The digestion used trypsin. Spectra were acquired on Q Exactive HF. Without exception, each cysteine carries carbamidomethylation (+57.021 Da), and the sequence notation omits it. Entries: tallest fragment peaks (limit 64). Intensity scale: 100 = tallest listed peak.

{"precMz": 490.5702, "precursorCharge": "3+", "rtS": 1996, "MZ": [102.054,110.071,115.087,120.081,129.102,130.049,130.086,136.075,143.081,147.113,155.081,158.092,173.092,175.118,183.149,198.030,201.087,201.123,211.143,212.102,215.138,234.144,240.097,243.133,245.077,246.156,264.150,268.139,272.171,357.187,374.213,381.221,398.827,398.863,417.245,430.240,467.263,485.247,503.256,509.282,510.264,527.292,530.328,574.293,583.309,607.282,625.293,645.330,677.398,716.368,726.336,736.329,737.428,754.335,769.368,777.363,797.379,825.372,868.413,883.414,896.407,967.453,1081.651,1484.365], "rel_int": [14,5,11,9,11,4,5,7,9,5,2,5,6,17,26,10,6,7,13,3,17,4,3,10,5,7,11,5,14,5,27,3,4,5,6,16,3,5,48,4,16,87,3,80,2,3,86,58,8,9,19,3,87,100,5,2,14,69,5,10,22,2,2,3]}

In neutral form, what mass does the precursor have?
Using (m/z − 1.00728) × 3, the mass is 1468.689 Da.

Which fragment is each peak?
y(1) 175.12, y(2) 246.16, y(3) 374.21, y(4) 503.26, y(5) 574.29, y(6) 645.33, y(7) 716.37, b(2) 268.14, b(3) 381.22, b(4) 510.26, b(5) 625.29, b(6) 754.34, b(7) 825.37, b(8) 896.41, b(9) 967.45, y(1)-NH3 158.09, y(3)-NH3 357.19, y(4)-H2O 485.25, b(5)-H2O 607.28, b(6)-H2O 736.33, a(6) 726.34, a(7) 797.38, a(8) 868.41, int(AA-CO) 115.09, int(AA) 143.08, int(EA-CO) 173.09, int(EA) 201.09, int(IE-CO) 215.14, int(IE) 243.13, int(ED) 245.08, Imm-E 102.05

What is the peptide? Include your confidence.
1. [Gln->pyro-Glu]-QRIEDEAAAEQAR | almost certain, 99%

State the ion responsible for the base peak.
You are looking at b(6) at m/z 754.335, which corresponds to the first 6 residues (QRIEDE), charge 1+.

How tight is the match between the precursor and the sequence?
Using the theoretical m/z of 490.5708, one obtains an error of -1.3 ppm.

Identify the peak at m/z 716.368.
m/z 716.368 is y(7): the last 7 residues (AAAEQAR), charge 1+.